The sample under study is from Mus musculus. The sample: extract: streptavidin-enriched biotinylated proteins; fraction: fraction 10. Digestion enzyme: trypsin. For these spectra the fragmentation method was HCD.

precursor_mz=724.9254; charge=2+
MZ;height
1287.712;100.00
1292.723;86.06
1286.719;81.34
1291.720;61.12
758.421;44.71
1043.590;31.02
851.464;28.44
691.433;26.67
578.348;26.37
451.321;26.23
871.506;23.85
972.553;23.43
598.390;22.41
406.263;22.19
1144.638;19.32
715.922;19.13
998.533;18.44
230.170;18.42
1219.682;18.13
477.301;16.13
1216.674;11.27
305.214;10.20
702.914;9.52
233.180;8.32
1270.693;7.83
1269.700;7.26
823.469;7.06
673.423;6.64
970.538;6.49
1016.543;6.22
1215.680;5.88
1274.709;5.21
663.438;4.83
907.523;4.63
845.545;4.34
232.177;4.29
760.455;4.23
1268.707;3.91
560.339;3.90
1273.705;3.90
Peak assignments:
ion	m/z
y1 +K[TMTpro]	451.321
y2 +F	598.390
y3 +C[Carbamidomethyl]	758.421
y4 +L	871.506
y5 +T	972.553
y6 +A	1043.590
b1 +[TMTpro]-T	406.263
b2 +A	477.301
b3 +T	578.348
b4 +L	691.433
b5 +C[Carbamidomethyl]	851.464
b6 +F	998.533
b3-H2O	560.339
b4-H2O	673.423
a4	663.438
a5	823.469
a6	970.538
precursor-H2O++	715.922
whole tag	305.214
Peptide call: [TMTpro]-TATLC[Carbamidomethyl]FK[TMTpro]
Estimated confidence: 99%
Chemical formula: C53[13C]14H111N11[15N]4O17S
Calculated mass: 1447.8354 Da
Error: +0.6 ppm
Intensity explained: 44%
Protein: A-kinase anchor protein 5 (Akap5, D3YVF0)
Position in protein: 32-38
Species: Mus musculus
Residues the ladder does not order: none